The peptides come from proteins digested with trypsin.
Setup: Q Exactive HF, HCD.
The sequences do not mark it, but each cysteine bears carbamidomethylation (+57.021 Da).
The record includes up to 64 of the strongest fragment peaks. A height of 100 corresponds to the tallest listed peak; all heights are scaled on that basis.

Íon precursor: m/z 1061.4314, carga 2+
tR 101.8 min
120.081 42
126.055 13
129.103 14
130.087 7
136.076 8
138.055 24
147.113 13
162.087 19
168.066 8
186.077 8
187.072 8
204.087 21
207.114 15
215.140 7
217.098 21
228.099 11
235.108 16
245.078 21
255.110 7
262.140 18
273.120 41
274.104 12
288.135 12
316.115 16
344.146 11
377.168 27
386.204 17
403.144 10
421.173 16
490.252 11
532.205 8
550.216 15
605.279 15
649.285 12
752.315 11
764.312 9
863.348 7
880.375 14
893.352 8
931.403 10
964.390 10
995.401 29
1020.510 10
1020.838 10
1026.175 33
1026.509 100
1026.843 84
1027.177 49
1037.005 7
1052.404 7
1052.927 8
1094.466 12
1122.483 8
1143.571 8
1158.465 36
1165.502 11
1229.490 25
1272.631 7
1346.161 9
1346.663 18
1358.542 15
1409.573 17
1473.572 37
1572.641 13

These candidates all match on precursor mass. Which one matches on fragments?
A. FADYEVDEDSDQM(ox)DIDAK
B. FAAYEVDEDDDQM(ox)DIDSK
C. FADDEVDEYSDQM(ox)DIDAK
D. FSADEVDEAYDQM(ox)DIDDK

Final answer: D, FSADEVDEAYDQM(ox)DIDDK.

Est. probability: 99%
Peak labels:
| m/z | ion |
|---|---|
| 120.081 | imm(F) |
| 129.103 | y1-H2O |
| 130.087 | y1-NH3 |
| 136.076 | imm(Y) |
| 147.113 | y1 |
| 187.072 | int(AD) |
| 207.114 | a2 |
| 217.098 | b2-H2O |
| 235.108 | b2 |
| 245.078 | int(DE) |
| 262.140 | y2 |
| 274.104 | int(SAD) |
| 288.135 | b3-H2O |
| 316.115 | int(ADE) |
| 344.146 | int(DEV) |
| 377.168 | y3 |
| 403.144 | int(SADE) |
| 421.173 | b4 |
| 490.252 | y4 |
| 532.205 | b5-H2O |
| 550.216 | b5 |
| 605.279 | y5 |
| 649.285 | b6 |
| 752.315 | y6 |
| 764.312 | b7 |
| 863.348 | y7-NH3 |
| 880.375 | y7 |
| 893.352 | b8 |
| 931.403 | y8-CH4SO |
| 964.390 | b9 |
| 995.401 | y8 |
| 1094.466 | y9-CH4SO |
| 1158.465 | y9 |
| 1165.502 | y10-CH4SO |
| 1358.542 | y11 |
| 1409.573 | y12-CH4SO |
| 1473.572 | y12 |
| 1572.641 | y13 |